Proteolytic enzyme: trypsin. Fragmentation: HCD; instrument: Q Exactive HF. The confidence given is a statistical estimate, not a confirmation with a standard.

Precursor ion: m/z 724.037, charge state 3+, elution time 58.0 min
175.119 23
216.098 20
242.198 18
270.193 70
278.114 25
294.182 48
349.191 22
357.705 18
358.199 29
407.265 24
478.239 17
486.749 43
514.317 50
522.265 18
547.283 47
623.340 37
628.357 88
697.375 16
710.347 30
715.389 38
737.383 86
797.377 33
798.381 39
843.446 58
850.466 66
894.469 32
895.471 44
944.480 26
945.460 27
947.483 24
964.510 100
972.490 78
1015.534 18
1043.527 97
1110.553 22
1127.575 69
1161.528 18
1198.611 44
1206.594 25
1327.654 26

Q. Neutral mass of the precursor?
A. (m/z − 1.00728) × 3 = 2169.089 Da.

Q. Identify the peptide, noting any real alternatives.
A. RLPFNSQEAYNLNSEIFK
Confidence: almost certain, 99%
Lower-ranked matches: none found

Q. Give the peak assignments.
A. 175.119 (b3-H2O^2) | 216.098 (int(SQ)) | 242.198 (a2) | 270.193 (b2) | 278.114 (int(YN)) | 294.182 (y2) | 349.191 (b6-H2O^2) | 358.199 (b6^2) | 407.265 (y3) | 478.239 (b8-NH3^2) | 486.749 (b8^2) | 514.317 (b4) | 522.265 (b9^2) | 623.340 (y5) | 628.357 (b5) | 697.375 (b6-H2O) | 715.389 (b6) | 737.383 (y6) | 843.446 (b7) | 850.466 (y7) | 947.483 (y8-NH3) | 964.510 (y8) | 972.490 (b8) | 1015.534 (a9) | 1043.527 (b9) | 1110.553 (y9-NH3) | 1127.575 (y9) | 1198.611 (y10) | 1206.594 (b10) | 1327.654 (y11)
Probably mixed in: LTGLHETAAITDFSYGISDR (3+), giving 547.283 (y5) | 710.347 (y6) | 797.377 (y7) | 894.469 (b9)